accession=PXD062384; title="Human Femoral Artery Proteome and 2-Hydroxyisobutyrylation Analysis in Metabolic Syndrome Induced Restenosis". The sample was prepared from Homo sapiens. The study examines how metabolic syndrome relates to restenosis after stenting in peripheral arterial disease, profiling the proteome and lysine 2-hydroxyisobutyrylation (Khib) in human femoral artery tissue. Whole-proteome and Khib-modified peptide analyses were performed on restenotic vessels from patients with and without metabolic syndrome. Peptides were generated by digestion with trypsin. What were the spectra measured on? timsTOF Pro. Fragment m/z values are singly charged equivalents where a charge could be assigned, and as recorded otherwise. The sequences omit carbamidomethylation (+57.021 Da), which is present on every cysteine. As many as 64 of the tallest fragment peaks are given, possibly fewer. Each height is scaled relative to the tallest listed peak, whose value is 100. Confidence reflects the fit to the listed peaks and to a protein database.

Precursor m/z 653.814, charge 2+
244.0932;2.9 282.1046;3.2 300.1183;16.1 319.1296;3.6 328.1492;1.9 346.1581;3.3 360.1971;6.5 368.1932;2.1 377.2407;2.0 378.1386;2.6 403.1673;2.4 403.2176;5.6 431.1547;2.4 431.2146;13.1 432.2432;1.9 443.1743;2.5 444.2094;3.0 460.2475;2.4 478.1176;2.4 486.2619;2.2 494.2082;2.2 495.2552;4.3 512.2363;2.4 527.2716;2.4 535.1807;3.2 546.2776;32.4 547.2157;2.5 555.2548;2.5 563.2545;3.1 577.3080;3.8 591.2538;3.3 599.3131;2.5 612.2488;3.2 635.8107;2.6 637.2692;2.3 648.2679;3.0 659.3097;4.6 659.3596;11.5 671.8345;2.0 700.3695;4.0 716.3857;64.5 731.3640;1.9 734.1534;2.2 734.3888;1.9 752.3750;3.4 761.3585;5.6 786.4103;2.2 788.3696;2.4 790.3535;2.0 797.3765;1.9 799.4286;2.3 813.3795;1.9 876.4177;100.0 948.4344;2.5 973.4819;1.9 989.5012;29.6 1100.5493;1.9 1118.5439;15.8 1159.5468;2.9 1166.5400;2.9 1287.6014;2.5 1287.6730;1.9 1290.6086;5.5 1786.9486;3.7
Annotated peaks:
  300.1183 b3-H2O
  360.1971 y3
  403.1673 int(ELC)
  403.2176 a4
  431.2146 b4
  495.2552 y8 2+
  546.2776 y4
  648.2679 b6
  659.3596 y5
  716.3857 y6
  761.3585 b7
  876.4177 y7
  989.5012 y8
  1118.5439 y9
Best hit: STELCGLWQGR
Probability: 99%
Competing matches: n/a
PTMs: only the fixed ones; Molecular formula: C55H87N17O18S; Calculated mass: 1305.6136 Da; Intensity explained: 70%; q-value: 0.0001; Protein's organism: Homo sapiens; Measured neutral mass: 1305.613 Da